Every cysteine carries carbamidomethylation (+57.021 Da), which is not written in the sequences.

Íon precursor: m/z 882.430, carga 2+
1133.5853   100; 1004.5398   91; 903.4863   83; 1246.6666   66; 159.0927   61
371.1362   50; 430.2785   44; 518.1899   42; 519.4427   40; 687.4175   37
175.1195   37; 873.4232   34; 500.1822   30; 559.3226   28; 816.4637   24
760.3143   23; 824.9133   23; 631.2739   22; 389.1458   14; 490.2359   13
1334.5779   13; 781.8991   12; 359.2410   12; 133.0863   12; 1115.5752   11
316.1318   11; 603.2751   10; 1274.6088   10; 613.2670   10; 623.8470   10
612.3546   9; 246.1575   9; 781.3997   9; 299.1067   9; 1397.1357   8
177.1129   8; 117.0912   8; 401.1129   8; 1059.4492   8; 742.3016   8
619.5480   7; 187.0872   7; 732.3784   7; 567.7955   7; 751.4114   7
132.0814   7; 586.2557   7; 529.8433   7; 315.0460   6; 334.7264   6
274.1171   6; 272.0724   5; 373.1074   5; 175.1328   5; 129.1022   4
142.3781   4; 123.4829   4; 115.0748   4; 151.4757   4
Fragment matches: {"imm W": 159.0927, "y1": 175.1195, "y2": 246.1575, "SW internal": 274.1171, "WE internal": 316.1318, "y3": 359.2410, "b3-H2O": 371.1362, "b3": 389.1458, "y4": 430.2785, "b4-H2O": 500.1822, "b4": 518.1899, "y5": 559.3226, "b10^2+": 603.2751, "b5-H2O": 613.2670, "b5": 631.2739, "y6": 687.4175, "b6-H2O": 742.3016, "b6": 760.3143, "y13^2+": 781.3997, "y13^2+ isotope": 781.8991, "y7": 816.4637, "y14^2+": 824.9133, "precursor-H2O^2+": 873.4232, "y8": 903.4863, "y9": 1004.5398, "y10-H2O": 1115.5752, "y10": 1133.5853, "y11": 1246.6666, "b11": 1334.5779}
Shortlist:
1. DSWELETSEKEALAR, 0.99
Molecular formula: C75H118N20O29; Calculated mass: 1762.8374 Da; Intensity explained: 79%; Backbone bonds with an ion: 14 of 14; Organism: Homo sapiens; Observed mass: 1762.845 Da; Order not shown by the fragments: none

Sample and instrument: The sample derives from Homo sapiens. Digest: trypsin. The peptide ions were fragmented by HCD.